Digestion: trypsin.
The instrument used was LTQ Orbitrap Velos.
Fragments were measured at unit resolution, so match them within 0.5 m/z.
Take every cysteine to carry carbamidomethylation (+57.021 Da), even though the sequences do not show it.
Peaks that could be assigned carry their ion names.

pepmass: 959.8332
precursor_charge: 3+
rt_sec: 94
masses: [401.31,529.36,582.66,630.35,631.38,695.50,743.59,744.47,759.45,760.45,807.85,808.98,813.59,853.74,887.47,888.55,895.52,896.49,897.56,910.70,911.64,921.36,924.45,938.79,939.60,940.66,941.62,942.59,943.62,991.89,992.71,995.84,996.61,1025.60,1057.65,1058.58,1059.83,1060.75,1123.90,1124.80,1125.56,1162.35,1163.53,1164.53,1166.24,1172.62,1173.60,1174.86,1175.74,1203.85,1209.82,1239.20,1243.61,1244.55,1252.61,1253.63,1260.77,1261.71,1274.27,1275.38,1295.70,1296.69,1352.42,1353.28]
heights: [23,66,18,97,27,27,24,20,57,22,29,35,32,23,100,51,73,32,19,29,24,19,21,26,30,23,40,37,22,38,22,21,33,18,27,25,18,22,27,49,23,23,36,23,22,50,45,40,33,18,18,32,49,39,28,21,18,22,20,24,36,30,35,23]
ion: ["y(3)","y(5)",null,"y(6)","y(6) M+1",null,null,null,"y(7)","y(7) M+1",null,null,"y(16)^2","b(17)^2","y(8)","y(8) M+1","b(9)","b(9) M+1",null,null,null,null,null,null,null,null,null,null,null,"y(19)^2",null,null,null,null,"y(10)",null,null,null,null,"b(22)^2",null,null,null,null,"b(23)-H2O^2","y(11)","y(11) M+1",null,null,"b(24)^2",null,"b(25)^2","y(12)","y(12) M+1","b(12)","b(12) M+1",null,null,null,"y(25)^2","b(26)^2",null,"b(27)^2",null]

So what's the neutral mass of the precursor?
With 1.00728 as the proton mass, (m/z − 1.00728) × 3 = 2876.478 Da.

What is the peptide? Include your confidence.
1. AEKPAIVGEPEMPATIADVAQETGALLR | 0.99

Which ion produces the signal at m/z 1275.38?
mz=1275.38; ion=y(25)^2; description=the last 25 residues (PAIVGEPEMPATIADVAQETGALLR), charge 2+

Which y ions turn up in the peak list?
y3, y5, y6, y7, y8, y10, y11, y12, y16, y19 and y25.

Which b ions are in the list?
b9, b12, b17, b22, b24, b25, b26 and b27.

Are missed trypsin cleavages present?
No site was missed.